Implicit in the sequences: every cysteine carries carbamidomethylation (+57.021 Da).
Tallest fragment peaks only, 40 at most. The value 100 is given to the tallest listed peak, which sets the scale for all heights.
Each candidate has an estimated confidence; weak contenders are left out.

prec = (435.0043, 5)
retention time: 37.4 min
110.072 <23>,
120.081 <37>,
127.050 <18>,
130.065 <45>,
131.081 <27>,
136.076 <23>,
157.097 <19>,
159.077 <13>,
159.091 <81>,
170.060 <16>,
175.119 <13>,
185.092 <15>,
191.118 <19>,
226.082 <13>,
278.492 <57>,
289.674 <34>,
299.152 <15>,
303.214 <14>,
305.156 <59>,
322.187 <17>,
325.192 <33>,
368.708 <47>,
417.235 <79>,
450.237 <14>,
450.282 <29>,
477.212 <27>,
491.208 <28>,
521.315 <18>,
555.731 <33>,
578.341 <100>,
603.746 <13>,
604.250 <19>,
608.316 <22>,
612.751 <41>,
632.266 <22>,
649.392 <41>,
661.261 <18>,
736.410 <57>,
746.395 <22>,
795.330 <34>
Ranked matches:
* GNWHHYWENNPSAGAFRK [99%]
Mass error: -1.4 ppm | Intensity explained: 73% | Protein's organism: Homo sapiens | Measured neutral mass: 2169.985 Da
Explained peaks:
- H immonium, 110.072
- F immonium, 120.081
- int SA-CO, 131.081
- Y immonium, 136.076
- int PS-CO, 157.097
- int SA, 159.077
- W immonium, 159.091
- int PS, 185.092
- y8^3+, 278.492
- y5^2+, 289.674
- y2, 303.214
- y6^2+, 325.192
- y7^2+, 368.708
- y8^2+, 417.235
- y3, 450.282
- b7^2+, 491.208
- y4, 521.315
- b8^2+, 555.731
- y5, 578.341
- b9-H2O^2+, 603.746
- b9-H2O^2+ M+1, 604.250
- b9^2+, 612.751
- b5, 632.266
- b10-NH3^2+, 661.261
- y7, 736.410
- b6, 795.330

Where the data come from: Sample from Homo sapiens. Enzymatic digestion was performed using trypsin. Fragmentation was done with HCD.